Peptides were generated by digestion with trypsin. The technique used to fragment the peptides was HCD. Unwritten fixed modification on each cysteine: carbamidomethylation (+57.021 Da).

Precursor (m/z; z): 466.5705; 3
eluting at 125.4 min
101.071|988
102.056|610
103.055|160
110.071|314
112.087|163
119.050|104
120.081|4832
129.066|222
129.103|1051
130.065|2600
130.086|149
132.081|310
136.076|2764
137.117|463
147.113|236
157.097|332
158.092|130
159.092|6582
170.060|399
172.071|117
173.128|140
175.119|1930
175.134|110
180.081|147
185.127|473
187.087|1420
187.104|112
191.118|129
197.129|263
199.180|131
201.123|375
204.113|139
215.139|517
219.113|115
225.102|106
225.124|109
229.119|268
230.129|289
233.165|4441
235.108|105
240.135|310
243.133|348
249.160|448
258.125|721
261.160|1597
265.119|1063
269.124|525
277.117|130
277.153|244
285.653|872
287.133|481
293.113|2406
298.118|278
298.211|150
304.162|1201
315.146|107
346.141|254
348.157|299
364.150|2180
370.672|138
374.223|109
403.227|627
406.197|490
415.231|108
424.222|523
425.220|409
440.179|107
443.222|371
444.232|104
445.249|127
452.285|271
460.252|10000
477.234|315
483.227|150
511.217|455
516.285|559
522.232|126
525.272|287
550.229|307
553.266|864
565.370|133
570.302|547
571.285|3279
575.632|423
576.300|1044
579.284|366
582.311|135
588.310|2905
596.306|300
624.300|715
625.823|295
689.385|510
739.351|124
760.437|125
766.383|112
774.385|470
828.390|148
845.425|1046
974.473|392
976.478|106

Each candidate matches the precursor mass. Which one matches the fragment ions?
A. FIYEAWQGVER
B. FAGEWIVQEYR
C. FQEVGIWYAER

A.

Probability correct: 99%
Fragment matches: y1 at 175.119; y2 at 304.162; y3 at 403.227; y4 at 460.252; y5 at 588.310; y6 at 774.385; y7 at 845.425; y8 at 974.473; b2 at 261.160; b3 at 424.222; b4 at 553.266; b5 at 624.300; y1-NH3 at 158.092; y2-NH3 at 287.133; y4-NH3 at 443.222; y5-H2O at 570.302; y5-NH3 at 571.285; y5-H2O^2 at 285.653; y7-NH3 at 828.390; a2 at 233.165; a4 at 525.272; a5 at 596.306; int GV-CO at 129.103; int GV at 157.097; int VE-CO at 201.123; int VE at 229.119; int AW-CO at 230.129; int IY-CO at 249.160; int AW at 258.125; int YE-CO at 265.119; int IY at 277.153; int YE at 293.113; int WQ at 315.146; int YEA-H2O at 346.141; int YEA at 364.150; int IYE at 406.197; int IYEA at 477.234; int YEAW at 550.229; imm. Q at 101.071; imm. E at 102.056; imm. R-NH3 at 112.087; imm. F at 120.081; imm. Y at 136.076; imm. W at 159.092